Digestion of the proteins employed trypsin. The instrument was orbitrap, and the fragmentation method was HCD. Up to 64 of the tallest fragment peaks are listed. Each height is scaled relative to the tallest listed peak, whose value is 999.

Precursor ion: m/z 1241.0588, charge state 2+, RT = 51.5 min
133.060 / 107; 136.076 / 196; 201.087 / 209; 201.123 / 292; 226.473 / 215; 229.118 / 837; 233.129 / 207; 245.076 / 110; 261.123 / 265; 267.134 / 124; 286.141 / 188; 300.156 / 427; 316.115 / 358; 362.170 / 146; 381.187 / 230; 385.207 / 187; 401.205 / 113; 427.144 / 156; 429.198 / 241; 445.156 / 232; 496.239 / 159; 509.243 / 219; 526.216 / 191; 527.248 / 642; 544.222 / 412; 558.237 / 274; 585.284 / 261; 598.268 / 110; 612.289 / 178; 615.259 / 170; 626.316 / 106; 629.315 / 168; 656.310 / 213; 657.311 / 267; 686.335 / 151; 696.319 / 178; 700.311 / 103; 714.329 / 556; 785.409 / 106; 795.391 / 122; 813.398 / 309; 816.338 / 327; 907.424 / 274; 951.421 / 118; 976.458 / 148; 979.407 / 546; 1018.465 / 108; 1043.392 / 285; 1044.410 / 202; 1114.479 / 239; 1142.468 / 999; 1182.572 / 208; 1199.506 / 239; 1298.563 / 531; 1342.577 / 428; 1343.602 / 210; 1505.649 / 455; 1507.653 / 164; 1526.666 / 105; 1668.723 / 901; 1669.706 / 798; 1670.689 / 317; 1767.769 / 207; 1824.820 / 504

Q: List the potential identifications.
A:
  VEAEDLGVYYC[Carbamidomethyl]FQGSHVPYTF (0.99)

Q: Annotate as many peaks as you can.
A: 267.134 = y(2), 527.248 = y(4), 626.316 = y(5), 907.424 = y(8), 1182.572 = y(10), 1342.577 = y(11), 1505.649 = y(12), 1668.723 = y(13), 1767.769 = y(14), 1824.820 = y(15), 229.118 = b(2), 300.156 = b(3), 429.198 = b(4), 544.222 = b(5), 657.311 = b(6), 714.329 = b(7), 813.398 = b(8), 976.458 = b(9), 509.243 = y(4)-H2O, 1018.465 = y(9)-NH3, 526.216 = b(5)-H2O, 696.319 = b(7)-H2O, 795.391 = b(8)-H2O, 201.123 = a(2), 401.205 = a(4), 629.315 = a(6), 686.335 = a(7), 201.087 = EA internal, 233.129 = PY-CO internal, 245.076 = ED internal, 261.123 = PY internal, 286.141 = DLG internal, 316.115 = AED internal, 362.170 = PYT internal, 381.187 = GSHV internal, 385.207 = DLGV internal, 445.156 = EAED internal, 136.076 = Imm-Y

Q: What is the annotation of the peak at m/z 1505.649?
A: The peak at m/z 1505.649 is y(12): the last 12 residues (YCFQGSHVPYTF), charge 1+.

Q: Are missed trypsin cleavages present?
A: There are none.

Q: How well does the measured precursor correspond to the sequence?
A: The theoretical value, m/z 1241.0570, yields a relative error of +1.4 ppm.